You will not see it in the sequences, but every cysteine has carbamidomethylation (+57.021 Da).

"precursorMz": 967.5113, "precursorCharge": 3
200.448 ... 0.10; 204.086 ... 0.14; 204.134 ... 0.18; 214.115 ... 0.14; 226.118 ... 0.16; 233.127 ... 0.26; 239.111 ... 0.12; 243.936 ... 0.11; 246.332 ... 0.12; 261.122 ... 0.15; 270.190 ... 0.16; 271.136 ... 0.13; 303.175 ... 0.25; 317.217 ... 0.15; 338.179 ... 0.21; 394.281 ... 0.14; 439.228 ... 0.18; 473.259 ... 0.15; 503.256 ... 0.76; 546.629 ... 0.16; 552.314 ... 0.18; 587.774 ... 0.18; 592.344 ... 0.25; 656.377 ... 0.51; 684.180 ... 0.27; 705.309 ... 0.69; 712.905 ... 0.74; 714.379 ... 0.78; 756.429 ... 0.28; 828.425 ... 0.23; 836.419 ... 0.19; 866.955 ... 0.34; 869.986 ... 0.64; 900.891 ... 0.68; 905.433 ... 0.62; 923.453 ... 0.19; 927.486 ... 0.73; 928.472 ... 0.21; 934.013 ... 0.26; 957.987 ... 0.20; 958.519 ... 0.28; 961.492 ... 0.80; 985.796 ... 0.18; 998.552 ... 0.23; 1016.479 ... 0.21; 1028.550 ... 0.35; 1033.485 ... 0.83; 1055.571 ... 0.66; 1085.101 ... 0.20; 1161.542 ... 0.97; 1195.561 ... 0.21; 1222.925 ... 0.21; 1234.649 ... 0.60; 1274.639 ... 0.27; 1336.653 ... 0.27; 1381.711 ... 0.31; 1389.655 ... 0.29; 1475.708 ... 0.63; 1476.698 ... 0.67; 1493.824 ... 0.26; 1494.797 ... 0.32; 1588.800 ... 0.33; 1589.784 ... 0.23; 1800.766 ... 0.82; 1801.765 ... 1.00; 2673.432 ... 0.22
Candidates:
#1 LRSEIDNVKKQISNLQQSISDAEQR as its M+1 isotope (0.90)
Modified residues: none | Elemental formula: C120H207N39O44 | Calculated mass: 2898.5159 Da | Taxon: Homo sapiens | Precursor neutral mass: 2899.512 Da (M+1 peak) | Order taken from the database: L1-R2, S3-D6, S18-I19, S20-D21, Q24-R25
Explained peaks: b2 = 270.190; y2 = 303.175; y4 = 503.256; b10^2+ = 592.344; b11^2+ = 656.377; y6 = 705.309; b12^2+ = 712.905; b6 = 714.379; b13^2+ = 756.429; b7 = 828.425; b15^2+ = 869.986; y8 = 905.433; b8 = 927.486; b16^2+ = 934.013; prec-NH3^3+ = 961.492; y9-NH3 = 1016.479; y9 = 1033.485; b9 = 1055.571; y10 = 1161.542; b22^2+ = 1234.649; y11 = 1274.639; y13 = 1475.708; b13-H2O = 1493.824; y14 = 1588.800

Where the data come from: This sample is of Homo sapiens origin. Experimental condition: material: urine; method: MStern blot, Q Exactive, 75 min gradient, DDA. The sample was digested using trypsin. Fragmentation | HCD.